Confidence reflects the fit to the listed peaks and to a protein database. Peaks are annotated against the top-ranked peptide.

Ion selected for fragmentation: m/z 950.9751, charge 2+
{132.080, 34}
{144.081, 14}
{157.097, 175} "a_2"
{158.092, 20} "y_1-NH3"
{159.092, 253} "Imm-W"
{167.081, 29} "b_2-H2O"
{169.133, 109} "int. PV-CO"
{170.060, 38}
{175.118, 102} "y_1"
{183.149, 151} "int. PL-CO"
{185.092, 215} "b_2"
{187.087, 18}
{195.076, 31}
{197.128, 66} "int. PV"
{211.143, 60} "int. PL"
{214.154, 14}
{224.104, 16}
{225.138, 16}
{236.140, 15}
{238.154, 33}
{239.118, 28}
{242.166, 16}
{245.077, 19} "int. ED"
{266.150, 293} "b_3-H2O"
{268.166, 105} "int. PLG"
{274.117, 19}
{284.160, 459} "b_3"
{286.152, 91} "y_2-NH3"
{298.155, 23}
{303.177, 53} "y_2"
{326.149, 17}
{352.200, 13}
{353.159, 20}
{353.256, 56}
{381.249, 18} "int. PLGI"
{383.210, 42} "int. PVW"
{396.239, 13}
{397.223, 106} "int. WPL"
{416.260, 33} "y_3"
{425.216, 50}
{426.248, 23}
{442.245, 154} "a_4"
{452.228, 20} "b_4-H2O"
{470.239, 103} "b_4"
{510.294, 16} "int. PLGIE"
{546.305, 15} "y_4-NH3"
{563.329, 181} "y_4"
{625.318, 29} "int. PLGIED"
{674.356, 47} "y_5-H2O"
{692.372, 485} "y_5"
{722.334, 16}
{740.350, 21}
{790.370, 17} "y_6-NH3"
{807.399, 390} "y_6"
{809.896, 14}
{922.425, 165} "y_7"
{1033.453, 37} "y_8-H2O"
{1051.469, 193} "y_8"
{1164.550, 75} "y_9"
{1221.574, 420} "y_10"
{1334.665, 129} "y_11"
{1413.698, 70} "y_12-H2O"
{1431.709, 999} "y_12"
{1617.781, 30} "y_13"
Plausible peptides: {"SPVWPLGIEDDEFIQR": 0.99}
Elemental formula: C87H129N21O27 | Theoretical neutral mass: 1899.9367 Da | Precursor error: -0.5 ppm | Explained intensity: 91% | Cleavages seen: 14 of 15 | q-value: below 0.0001 | Precursor neutral mass: 1899.936 Da

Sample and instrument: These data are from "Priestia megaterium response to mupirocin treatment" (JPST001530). The specimen is from Priestia megaterium NBRC 15308 = ATCC 14581. Proteomic analysis of Priestia megaterium cells on a Q Exactive mass spectrometer. Enzyme: trypsin. The instrument in this experiment was Q Exactive.